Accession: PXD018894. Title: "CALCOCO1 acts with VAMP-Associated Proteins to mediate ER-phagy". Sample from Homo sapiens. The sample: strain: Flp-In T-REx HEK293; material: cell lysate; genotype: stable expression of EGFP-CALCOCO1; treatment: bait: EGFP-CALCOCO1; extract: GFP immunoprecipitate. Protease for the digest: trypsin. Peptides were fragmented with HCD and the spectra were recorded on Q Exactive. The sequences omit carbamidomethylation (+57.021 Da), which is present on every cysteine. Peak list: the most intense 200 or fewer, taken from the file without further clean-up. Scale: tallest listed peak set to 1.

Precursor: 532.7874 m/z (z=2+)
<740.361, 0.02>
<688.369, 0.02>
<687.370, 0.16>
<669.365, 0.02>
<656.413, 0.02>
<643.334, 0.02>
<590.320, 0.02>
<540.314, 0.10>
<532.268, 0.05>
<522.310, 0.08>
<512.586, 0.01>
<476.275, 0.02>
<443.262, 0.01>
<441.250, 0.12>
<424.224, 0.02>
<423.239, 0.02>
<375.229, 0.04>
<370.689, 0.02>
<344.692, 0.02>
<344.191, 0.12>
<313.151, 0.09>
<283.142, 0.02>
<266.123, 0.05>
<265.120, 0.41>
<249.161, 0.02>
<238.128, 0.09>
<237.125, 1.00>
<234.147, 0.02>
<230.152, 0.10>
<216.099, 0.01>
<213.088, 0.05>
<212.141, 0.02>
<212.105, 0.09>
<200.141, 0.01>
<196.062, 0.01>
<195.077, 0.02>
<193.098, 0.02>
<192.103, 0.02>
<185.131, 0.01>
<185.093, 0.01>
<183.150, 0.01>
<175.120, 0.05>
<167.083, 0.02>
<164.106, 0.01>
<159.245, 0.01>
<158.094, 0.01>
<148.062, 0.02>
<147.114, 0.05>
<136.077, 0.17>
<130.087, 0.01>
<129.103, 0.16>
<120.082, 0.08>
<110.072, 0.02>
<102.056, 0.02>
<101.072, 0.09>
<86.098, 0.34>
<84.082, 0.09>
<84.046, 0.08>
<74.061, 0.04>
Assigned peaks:
a2 237.125
b2 265.120
imm L/I 86.098
imm Y 136.077
y6 687.370
internal-PNTK 441.250
y6(2+) 344.191
internal-TK 230.152
imm K-NH3 84.082
internal-PN 212.105
a2 iso1 238.128
internal-PNT 313.151
imm E-H2O 84.046
b2 iso1 266.123
a1 74.061
y3 375.229
y1 148.062
y6-H2O 669.365
y6 iso1 688.369
y6(2+) iso1 344.692
y4 476.275
imm E 102.056
y5 590.320
internal-TK-H2O 212.141
internal-NTKV 443.262
internal-NT 216.099
Proposed peptide: TYIPNTKVE (99%)
PTMs: none; Calculated mass: 1063.5550 Da; Mass error: +4.9 ppm; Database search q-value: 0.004; Protein: Calcium-binding and coiled-coil domain-containing protein 1 (CALCOCO1, Q9P1Z2); Residues: 23-31; Species: Homo sapiens; Precursor neutral mass: 1063.560 Da; Residues whose order the peaks leave open: T1-Y2, K7-V8